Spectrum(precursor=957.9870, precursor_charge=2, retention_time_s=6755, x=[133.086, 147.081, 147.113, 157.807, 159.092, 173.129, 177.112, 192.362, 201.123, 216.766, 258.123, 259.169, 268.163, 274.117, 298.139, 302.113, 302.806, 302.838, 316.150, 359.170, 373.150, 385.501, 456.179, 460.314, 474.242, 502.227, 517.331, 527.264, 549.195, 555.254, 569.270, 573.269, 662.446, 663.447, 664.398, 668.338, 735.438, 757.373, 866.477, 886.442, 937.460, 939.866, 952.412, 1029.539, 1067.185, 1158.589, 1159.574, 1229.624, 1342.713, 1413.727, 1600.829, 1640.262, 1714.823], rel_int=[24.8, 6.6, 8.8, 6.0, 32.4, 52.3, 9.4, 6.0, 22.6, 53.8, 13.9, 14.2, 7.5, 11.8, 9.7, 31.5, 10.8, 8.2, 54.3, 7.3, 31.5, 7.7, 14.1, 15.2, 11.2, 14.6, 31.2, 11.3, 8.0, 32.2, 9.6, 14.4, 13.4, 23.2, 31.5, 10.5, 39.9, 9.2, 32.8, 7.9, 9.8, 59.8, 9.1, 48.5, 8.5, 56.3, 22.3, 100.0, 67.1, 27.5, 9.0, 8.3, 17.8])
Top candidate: TVDWALAEYMAFGSLLK
Estimated confidence: very high
Modifications: none
Formula: C90H135N19O25S
Mass error: -0.1 ppm
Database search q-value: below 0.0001
Neutral mass: 1913.959 Da
Order not fixed by the main ion series: T1-V2, S14-L16
Marked peaks:
mz,ion
147.11,y1
159.09,immonium W
173.13,a2
201.12,b2
258.12,internal WA
274.12,internal DW-CO
298.14,b3-H2O
302.11,internal DW
316.15,b3
373.15,internal DWA
460.31,y4
502.23,b4
517.33,y5
555.25,b5-H2O
573.27,b5
664.40,y6
668.34,b6-H2O
735.44,y7
757.37,b7
866.48,y8
886.44,b8
1029.54,y9
1158.59,y10
1229.62,y11
1342.71,y12
1413.73,y13
1714.82,y15

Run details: Species of origin: Mus musculus. Recorded for this sample: strain: NRAS-mutated mouse melanoma cells; material: cultured melanoma cells; medium: HAM F-12 with 10% fetal bovine serum; extract: anti-ARAF immunoprecipitation, on-bead tryptic digest. Digestion of the proteins employed trypsin. Measured on Q Exactive HF-X (HCD).